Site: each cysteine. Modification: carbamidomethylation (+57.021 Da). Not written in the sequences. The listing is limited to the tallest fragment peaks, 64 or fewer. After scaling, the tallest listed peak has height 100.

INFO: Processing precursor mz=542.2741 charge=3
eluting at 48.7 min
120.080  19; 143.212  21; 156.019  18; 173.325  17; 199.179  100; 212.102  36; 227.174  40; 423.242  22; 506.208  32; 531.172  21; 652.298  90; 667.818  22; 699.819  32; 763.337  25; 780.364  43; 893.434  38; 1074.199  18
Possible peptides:
1) IIPNFM(ox)IQGGDFTR: 0.90
Modifications: oxidation on M6; Elemental formula: C73H113N19O21S; Theoretical neutral mass: 1623.8079 Da; Error: -4.6 ppm; Explained intensity: 79%; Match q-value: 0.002; Observed mass: 1623.800 Da; Order taken from the database: P3-M6, G9-D11, F12-R14
Ions assigned: [(120.08, "imm. F"), (199.18, "a2"), (212.10, "int(PN)"), (227.17, "b2"), (423.24, "y3"), (652.30, "y6"), (667.82, "y12-64^2"), (699.82, "y12^2"), (763.34, "y7-17"), (780.36, "y7"), (893.43, "y8")]

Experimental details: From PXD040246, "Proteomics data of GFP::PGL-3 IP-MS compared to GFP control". The sample originates from Caenorhabditis elegans. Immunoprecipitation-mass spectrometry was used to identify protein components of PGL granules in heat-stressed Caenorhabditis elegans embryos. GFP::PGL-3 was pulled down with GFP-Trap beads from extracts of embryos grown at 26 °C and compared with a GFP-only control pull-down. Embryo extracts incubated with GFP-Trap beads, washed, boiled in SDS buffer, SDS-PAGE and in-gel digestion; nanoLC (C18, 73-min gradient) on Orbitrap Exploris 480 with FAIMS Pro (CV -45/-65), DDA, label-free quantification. Sample conditions: material: embryos; treatment: heat stress (26 °C); extract: GFP-Trap immunoprecipitation. Digest: trypsin. Acquisition: HCD on Orbitrap Exploris 480.